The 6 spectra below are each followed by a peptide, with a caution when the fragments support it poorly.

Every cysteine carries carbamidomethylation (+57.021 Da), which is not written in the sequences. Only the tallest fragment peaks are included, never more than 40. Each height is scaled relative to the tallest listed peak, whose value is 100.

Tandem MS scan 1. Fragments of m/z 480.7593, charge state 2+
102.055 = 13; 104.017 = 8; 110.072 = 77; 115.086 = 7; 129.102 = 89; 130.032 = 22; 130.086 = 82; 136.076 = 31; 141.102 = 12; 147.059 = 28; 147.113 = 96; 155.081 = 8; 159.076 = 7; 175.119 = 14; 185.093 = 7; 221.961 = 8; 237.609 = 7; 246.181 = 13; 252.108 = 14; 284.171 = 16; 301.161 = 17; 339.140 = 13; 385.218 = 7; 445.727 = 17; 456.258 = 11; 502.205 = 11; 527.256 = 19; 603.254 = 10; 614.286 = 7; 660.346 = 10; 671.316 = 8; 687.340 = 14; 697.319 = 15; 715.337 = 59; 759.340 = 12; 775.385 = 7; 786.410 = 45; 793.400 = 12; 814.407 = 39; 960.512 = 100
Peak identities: y1 +K 147.113, y2 +V 246.181, y6 660.346, b3 +SGR 301.161, b5 +PE 527.256, b6 +S 614.286, b7 +T 715.337, b8 +V 814.407, y1-H2O 129.102, y1-NH3 130.086, b7-H2O 697.319, a7 687.340, a8 786.410, parent 960.512, imm(E) 102.055
Candidate: SGRPESTVK (99%)
Formula: C39H69N13O15
Monoisotopic mass: 959.5036 Da
Matched intensity: 62%
Bonds covered: 5 of 8
Measured neutral mass: 959.504 Da

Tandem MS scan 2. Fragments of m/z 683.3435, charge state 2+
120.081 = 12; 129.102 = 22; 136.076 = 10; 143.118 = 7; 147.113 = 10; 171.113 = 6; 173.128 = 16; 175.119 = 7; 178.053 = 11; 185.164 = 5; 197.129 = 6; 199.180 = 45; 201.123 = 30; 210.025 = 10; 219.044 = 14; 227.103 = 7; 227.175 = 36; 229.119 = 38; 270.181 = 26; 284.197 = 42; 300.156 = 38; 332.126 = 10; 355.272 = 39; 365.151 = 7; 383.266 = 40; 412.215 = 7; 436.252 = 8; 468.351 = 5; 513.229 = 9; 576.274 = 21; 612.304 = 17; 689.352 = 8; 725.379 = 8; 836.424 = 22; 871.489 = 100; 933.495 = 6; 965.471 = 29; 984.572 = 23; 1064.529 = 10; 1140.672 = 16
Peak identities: y1 +R 175.119, y5 576.274, y6 +L 689.352, y7 +F 836.424, y8 +E 965.471, y9 +V 1064.529, b2 +DL 229.119, b3 +A 300.156, a2 201.123, internal LAV 284.197, imm(F) 120.081
Candidate: DLAVEFLSGEQR selected as M+2 (90%)
Formula: C59H94N16O21
Monoisotopic mass: 1362.6779 Da
Matched intensity: 33%
Bonds covered: 7 of 11
Measured neutral mass: 1364.672 Da (M+2 peak)

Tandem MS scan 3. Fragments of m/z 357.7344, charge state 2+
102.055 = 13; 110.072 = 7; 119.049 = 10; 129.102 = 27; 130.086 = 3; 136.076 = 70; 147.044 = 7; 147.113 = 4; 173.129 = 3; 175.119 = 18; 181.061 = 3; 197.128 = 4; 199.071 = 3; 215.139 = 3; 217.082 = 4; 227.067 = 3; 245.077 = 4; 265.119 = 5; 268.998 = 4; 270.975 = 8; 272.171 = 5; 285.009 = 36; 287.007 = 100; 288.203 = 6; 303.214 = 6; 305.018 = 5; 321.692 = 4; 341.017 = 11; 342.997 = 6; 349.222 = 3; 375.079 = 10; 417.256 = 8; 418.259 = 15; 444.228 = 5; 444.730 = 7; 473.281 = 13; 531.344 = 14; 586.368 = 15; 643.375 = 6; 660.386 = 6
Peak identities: y1 +R 175.119, y2 +I 288.203, y5 +GGA 473.281, y6 +I 586.368, parent-NH3^2 349.222
Candidate: KIGGAIR (80%)
Measured neutral mass: 713.454 Da

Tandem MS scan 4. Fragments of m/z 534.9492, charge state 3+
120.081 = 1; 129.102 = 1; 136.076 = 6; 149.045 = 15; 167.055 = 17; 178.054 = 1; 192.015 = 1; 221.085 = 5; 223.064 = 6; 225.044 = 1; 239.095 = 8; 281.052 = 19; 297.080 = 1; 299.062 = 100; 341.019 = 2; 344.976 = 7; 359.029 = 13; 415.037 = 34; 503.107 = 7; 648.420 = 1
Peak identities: b6 648.420, y1-H2O 129.102, imm(F) 120.081, imm(Y) 136.076
Candidate: PRPLALYYFGYDK (45%)
Measured neutral mass: 1601.826 Da

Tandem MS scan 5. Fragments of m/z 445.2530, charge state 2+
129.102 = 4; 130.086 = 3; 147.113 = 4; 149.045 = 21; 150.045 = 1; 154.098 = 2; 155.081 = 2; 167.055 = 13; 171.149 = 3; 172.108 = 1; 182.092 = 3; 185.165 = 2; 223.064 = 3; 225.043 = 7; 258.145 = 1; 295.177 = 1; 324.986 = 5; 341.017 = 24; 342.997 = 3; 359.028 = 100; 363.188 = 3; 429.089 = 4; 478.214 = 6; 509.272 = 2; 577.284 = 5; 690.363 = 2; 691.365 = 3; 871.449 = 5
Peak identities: y1 +K 147.113, y5 577.284, y6 +I 690.363, y1-H2O 129.102, y1-NH3 130.086, y2-H2O 258.145
Candidate: KAIATEEK (80%)
Measured neutral mass: 888.491 Da

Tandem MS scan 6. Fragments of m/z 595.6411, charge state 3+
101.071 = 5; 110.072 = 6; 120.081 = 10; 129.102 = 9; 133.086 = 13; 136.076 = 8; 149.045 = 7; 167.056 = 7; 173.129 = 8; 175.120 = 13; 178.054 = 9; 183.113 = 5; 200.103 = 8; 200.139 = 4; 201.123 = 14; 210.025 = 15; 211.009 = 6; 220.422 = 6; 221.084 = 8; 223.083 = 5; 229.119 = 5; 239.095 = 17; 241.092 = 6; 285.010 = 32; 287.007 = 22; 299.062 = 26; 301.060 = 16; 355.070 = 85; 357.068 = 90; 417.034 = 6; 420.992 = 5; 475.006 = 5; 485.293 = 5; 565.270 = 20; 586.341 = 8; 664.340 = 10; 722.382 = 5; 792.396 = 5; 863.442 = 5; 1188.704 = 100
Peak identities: y1 +R 175.120, y5 565.270, y6 +V 664.340, y7 +Q 792.396, y8 +A 863.442, b6 722.382, imm(Q) 101.071, imm(H) 110.072, imm(F) 120.081
Candidate: HLQETIAQAQVGFADR selected as M+1 (90%)
Formula: C77H122N24O25
Monoisotopic mass: 1782.9013 Da
Matched intensity: 12%
Bonds covered: 6 of 15
Measured neutral mass: 1783.901 Da (M+1 peak)

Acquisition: Peptides were produced with trypsin as the protease. MS/MS acquired on Orbitrap Fusion. Peaks come from MaxQuant's processed lists, in which most multiply charged fragments are given as 1+.